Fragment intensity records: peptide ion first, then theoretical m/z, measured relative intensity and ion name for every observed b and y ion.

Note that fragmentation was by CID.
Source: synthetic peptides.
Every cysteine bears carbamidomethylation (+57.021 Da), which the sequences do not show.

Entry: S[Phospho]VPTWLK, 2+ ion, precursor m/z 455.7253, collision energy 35
(644.377, 100%) <y5>,
(322.692, 81%) <y5^2>,
(267.074, 24%) <b2>,
(446.276, 5%) <y3>,
(260.197, 3%) <y2>,
(147.113, 2%) <y1>,
(547.324, 2%) <y4>,
(764.338, 2%) <b6>,
(364.127, 1%) <b3>

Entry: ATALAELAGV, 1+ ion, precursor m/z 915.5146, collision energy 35
(741.414, 100%) <b8>,
(798.436, 63%) <b9>,
(670.377, 33%) <b7>,
(557.293, 10%) <b6>,
(488.271, 5%) <y5>,
(428.250, 3%) <b5>,
(559.309, 3%) <y6>,
(672.393, 3%) <y7>,
(743.430, 3%) <y8>,
(844.477, 2%) <y9>

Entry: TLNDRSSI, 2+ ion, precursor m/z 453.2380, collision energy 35
(691.337, 100%) <y6>,
(215.139, 29%) <b2>,
(444.209, 13%) <b4>,
(774.374, 9%) <b7>,
(577.294, 8%) <y5>,
(387.691, 4%) <b7^2>,
(402.714, 3%) <y7^2>,
(462.267, 3%) <y4>,
(687.342, 3%) <b6>,
(219.134, 2%) <y2>,
(346.172, 2%) <y6^2>,
(600.310, 2%) <b5>,
(132.102, 1%) <y1>,
(306.166, 1%) <y3>,
(329.182, 1%) <b3>

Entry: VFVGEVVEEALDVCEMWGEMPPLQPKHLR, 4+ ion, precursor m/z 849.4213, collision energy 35
(1050.180, 100%) <y27^3>,
(1017.158, 41%) <y26^3>,
(701.885, 29%) <y12^2>,
(794.924, 21%) <y13^2>,
(543.333, 15%) <y9^2>,
(1004.981, 14%) <y16^2>,
(703.346, 9%) <y17^3>,
(998.150, 6%) <y25^3>,
(1168.571, 6%) <y19^2>,
(673.374, 5%) <y11^2>,
(924.966, 5%) <y15^2>,
(1054.516, 5%) <y17^2>,
(1059.536, 5%) <b10>,
(1099.203, 5%) <y28^3>,
(889.091, 4%) <y22^3>,
(922.113, 4%) <y23^3>,
(988.605, 4%) <y8>,
(1112.029, 4%) <y18^2>,
(608.853, 3%) <y10^2>,
(631.345, 3%) <b6>,
(650.410, 3%) <y5>,
(670.323, 3%) <y16^3>,
(730.413, 3%) <b7>,
(779.383, 3%) <y19^3>,
(860.445, 3%) <y14^2>,
(955.136, 3%) <y24^3>,
(1172.620, 3%) <b11>,
(1268.611, 3%) <y21^2>,
(1333.132, 3%) <y22^2>,
(247.144, 2%) <b2>,
(778.468, 2%) <y6>,
(803.062, 2%) <y20^3>,
(1036.494, 2%) <b27^3>,
(1074.189, 2%) <b28^3>,
(1085.658, 2%) <y9>,
(1287.647, 2%) <b12>,
(1382.666, 2%) <y23^2>,
(1386.715, 2%) <b13>,
(532.277, 1%) <b5>

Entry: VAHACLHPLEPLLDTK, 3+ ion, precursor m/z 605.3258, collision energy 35
(783.909, 100%) <b14^2>,
(753.903, 51%) <y13^2>,
(789.382, 32%) <b7>,
(822.432, 32%) <y14^2>,
(513.297, 28%) <y9^2>,
(248.160, 25%) <y2>,
(686.408, 21%) <y6>,
(564.785, 19%) <b10^2>,
(1025.588, 14%) <y9>,
(718.384, 12%) <y12^2>,
(815.451, 12%) <y7>,
(1128.562, 9%) <b10>,
(308.172, 7%) <b3>,
(395.195, 7%) <b7^2>,
(669.853, 7%) <b12^2>,
(500.263, 5%) <b9^2>,
(652.324, 5%) <b6>,
(726.395, 5%) <b13^2>,
(834.432, 5%) <b15^2>,
(581.827, 4%) <y10^2>,
(857.951, 4%) <y15^2>,
(928.535, 4%) <y8>,
(363.187, 2%) <y3>,
(379.209, 2%) <b4>,
(539.240, 2%) <b5>

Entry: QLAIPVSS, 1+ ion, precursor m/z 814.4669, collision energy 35
(389.203, 100%) <y4>,
(426.271, 44%) <b4>,
(313.187, 19%) <b3>,
(709.424, 17%) <b7>,
(622.392, 16%) <b6>,
(502.287, 10%) <y5>,
(242.150, 4%) <b2>,
(573.324, 4%) <y6>,
(523.324, 1%) <b5>

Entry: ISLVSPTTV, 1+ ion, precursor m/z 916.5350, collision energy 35
(417.234, 100%) <y4>,
(504.266, 82%) <y5>,
(799.456, 51%) <b8>,
(716.419, 19%) <y7>,
(603.335, 16%) <y6>,
(698.408, 16%) <b7>,
(500.308, 8%) <b5>,
(597.361, 4%) <b6>,
(413.276, 3%) <b4>,
(803.451, 3%) <y8>,
(320.182, 2%) <y3>

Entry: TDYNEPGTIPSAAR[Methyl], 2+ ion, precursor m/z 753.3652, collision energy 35
(883.500, 100%) <y9>,
(623.231, 52%) <b5>,
(515.294, 49%) <y5>,
(991.437, 24%) <b9>,
(628.378, 8%) <y6>,
(645.328, 7%) <y12^2>,
(720.284, 7%) <b6>,
(1012.542, 6%) <y10>,
(786.447, 4%) <y8>,
(878.353, 4%) <b8>,
(1126.585, 4%) <y11>,
(494.188, 3%) <b4>,
(729.425, 3%) <y7>,
(442.253, 2%) <y9^2>,
(563.796, 2%) <y11^2>,
(1317.596, 2%) <b13>,
(331.209, 1%) <y3>,
(380.145, 1%) <b3>,
(506.775, 1%) <y10^2>